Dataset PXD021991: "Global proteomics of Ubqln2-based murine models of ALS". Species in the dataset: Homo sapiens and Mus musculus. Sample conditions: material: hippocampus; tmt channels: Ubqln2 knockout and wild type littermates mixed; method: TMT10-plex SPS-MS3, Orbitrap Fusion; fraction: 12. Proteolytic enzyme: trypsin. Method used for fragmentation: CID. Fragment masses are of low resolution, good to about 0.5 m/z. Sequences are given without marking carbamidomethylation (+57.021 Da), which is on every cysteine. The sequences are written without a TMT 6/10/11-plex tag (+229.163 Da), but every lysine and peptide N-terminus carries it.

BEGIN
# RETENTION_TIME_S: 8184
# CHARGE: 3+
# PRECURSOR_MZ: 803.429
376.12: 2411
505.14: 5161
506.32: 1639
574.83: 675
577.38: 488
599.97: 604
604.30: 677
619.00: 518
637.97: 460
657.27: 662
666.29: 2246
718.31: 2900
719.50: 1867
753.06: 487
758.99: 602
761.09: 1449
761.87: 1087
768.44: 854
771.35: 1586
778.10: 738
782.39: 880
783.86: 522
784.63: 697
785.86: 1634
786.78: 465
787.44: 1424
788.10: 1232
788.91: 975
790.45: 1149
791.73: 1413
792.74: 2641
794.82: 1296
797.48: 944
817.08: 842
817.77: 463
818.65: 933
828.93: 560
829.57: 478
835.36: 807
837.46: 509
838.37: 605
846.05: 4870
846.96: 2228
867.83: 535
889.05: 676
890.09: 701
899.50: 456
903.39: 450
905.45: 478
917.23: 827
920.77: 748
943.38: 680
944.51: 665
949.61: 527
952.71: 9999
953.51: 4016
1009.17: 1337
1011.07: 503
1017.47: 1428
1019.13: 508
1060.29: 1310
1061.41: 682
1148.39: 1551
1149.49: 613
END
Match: QFSEQGLESIDGAVNVEK
Estimated probability: 0.90
Elemental formula: C99[13C]8H172N24[15N]2O36
Cleavages seen: 5 of 17
Source protein: Double-stranded RNA-binding protein Staufen homolog 2 (Stau2, Q8CJ67)
Position in protein: 518-535
Order not fixed by the main ion series: Q1-E8, S9-G12, A13-V14, V16-E17
Identified fragments: 376.12 = y1+ | 505.14 = y2+ or b2+ | 604.30 = y3+ | 718.31 = y4+ | 761.09 = b12++ | 771.35 = y13-H2O++ | 787.44 = b13-H2O++ | 797.48 = p-H2O+++ | 835.36 = y14-H2O++ | 846.05 = b14++ | 952.71 = y16++ or b16++ | 1148.39 = b8+ | 1149.49 = b8+ iso1